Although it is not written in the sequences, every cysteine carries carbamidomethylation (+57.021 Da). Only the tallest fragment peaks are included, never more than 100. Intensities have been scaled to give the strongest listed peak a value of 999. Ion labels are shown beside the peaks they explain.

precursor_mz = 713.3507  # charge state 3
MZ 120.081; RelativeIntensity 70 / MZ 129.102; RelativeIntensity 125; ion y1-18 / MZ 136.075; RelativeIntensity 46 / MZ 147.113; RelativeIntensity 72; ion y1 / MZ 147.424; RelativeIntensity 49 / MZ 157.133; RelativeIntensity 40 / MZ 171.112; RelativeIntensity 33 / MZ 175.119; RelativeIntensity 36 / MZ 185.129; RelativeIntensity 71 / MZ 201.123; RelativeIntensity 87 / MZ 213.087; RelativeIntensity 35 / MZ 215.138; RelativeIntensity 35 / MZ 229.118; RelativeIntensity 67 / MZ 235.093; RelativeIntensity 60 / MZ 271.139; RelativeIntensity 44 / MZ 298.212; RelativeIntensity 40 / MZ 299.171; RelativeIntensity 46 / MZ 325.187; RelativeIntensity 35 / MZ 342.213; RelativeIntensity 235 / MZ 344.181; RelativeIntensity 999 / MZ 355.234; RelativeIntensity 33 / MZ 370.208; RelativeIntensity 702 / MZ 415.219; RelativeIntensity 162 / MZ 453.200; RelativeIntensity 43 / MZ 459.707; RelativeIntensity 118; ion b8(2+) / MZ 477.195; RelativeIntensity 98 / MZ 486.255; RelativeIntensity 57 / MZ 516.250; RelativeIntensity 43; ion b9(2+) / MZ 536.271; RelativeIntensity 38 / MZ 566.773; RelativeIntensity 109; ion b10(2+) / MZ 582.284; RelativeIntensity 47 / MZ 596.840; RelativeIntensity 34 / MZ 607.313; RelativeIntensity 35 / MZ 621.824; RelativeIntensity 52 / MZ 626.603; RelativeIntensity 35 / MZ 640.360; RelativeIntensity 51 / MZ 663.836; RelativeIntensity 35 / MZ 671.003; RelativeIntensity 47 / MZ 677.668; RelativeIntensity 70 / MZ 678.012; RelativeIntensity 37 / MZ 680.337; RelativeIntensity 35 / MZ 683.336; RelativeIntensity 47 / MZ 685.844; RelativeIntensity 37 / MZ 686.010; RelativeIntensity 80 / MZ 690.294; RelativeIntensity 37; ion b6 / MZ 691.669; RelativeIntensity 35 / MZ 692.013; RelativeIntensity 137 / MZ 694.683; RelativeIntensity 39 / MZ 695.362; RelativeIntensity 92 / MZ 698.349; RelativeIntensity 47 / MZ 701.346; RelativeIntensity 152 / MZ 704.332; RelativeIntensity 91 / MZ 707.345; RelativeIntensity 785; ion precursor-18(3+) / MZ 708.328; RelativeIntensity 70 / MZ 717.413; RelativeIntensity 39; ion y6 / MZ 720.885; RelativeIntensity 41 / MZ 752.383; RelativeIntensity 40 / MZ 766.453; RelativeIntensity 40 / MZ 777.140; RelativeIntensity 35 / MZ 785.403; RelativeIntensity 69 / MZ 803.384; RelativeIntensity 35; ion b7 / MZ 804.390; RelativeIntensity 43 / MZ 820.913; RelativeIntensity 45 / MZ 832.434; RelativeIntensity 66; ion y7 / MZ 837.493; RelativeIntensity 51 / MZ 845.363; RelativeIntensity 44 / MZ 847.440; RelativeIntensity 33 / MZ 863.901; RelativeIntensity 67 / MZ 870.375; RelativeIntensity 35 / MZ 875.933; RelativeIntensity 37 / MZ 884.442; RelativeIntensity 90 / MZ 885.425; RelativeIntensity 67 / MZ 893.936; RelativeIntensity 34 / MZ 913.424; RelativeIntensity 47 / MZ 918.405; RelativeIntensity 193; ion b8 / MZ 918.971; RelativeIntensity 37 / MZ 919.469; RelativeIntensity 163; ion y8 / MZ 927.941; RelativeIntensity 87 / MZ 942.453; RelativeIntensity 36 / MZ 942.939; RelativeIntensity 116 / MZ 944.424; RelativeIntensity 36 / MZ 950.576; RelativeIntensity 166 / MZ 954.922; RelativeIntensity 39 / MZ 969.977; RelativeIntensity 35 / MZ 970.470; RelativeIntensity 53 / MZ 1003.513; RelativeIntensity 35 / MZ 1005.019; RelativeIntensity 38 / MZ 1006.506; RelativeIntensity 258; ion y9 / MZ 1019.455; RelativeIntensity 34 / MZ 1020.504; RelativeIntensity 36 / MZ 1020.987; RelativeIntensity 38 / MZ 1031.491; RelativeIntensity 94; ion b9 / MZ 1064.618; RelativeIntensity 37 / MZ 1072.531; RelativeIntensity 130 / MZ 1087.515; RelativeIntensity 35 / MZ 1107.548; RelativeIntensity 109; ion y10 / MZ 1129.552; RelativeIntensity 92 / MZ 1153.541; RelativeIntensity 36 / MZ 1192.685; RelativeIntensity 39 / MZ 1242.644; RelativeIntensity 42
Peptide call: TNRSACLDLTSSDELNTIK [firm, 99%]
Modifications: only the fixed ones; Precursor error: -0.9 ppm; Bonds covered: 9 of 18; Order not shown by the fragments: T1-C6, E14-I18

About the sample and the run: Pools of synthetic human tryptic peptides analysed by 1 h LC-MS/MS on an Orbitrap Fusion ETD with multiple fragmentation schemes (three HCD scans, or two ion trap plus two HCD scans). Sample conditions: run type: standard. For these spectra the fragmentation method was HCD. No biological sample was used; the peptides were synthesised.